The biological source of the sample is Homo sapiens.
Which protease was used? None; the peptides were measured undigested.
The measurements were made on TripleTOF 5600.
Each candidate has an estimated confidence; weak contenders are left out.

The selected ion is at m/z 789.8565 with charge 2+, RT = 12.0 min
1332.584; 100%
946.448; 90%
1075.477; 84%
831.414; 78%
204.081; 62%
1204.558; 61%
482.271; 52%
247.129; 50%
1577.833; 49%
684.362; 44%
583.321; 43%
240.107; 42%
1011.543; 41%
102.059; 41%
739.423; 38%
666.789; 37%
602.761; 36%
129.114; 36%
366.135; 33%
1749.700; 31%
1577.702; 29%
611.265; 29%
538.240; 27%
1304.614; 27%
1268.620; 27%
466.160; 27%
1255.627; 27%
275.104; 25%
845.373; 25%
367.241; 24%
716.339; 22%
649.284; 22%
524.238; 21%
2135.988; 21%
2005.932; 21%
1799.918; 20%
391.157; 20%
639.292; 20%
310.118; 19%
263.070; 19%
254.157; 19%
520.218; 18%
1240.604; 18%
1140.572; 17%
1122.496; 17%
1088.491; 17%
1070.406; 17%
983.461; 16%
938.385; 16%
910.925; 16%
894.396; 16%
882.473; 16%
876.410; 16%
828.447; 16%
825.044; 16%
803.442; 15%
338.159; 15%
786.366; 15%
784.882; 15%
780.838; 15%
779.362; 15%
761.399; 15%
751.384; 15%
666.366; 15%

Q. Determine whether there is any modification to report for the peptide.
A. Yes, the following: oxidation on M7.

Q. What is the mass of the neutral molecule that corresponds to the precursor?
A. Subtract 1.00728 from the m/z and multiply the result by 2: 1577.698 Da.

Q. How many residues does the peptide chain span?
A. 13 residues long.

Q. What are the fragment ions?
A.
y2	247.129
b2	254.157
b3	367.241
b4	482.271
b5	583.321
b6	684.362
b7	831.414
b8	946.448
b9	1075.477
b9 2+	538.240
b10	1204.558
b10 2+	602.761
b11	1332.584
b11 2+	666.789
b12 2+	716.339
b6-H2O	666.366
a1	129.114
precursor-H2O 2+	780.838
int(M(ox)D)	263.070

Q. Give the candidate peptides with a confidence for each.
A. RPIDTTM(ox)DEEQVE
Conf.: 99%

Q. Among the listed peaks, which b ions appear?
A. b2, b3, b4, b5, b6, b7, b8, b9, b10, b11 and b12.

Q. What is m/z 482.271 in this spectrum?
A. m/z 482.271 is labelled b4, which refers to the first 4 residues (RPID), charge 1+.